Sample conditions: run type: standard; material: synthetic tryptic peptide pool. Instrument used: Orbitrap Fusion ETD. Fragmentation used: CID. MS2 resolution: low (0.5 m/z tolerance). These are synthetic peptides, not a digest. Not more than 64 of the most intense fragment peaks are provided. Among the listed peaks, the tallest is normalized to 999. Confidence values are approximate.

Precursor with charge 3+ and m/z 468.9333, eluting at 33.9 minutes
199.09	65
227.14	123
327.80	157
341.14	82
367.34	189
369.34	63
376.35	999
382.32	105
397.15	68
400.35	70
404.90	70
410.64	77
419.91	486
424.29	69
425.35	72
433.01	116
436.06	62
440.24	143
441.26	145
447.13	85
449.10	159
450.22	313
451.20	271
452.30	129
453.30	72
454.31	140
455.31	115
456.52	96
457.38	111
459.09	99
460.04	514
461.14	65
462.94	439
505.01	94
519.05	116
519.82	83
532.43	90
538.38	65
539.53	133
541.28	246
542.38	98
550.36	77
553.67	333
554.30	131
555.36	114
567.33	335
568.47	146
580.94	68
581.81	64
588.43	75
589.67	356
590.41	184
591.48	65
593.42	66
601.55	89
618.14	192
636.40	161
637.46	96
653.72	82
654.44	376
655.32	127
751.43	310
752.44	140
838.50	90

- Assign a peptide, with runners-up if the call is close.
  PEGIAVSPLSLHGK (very high)

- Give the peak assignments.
  199.09	a2
227.14	b2
327.80	b7++ or y6++
341.14	y3
367.34	b8-H2O++ or y7-H2O++
376.35	b8++ or y7++
397.15	b4
419.91	y8++
433.01	b9++
440.24	a5
450.22	b5-H2O
454.31	y4
462.94	prec-H2O+++
505.01	y10++
541.28	y5
542.38	y5 13C
567.33	b6
568.47	b6 13C
580.94	y12-H2O++
589.67	y12++
601.55	b12++
636.40	y6-H2O or b7-H2O
654.44	y6
655.32	y6 13C
751.43	y7 or b8
838.50	y8

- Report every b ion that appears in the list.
  b2, b4, b6, b9 and b12.

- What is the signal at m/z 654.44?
  Peak at m/z 654.44, assigned y6: the last 6 residues (LSLHGK), charge 1+.

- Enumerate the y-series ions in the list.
  y3, y4, y5, y6, y8, y10 and y12.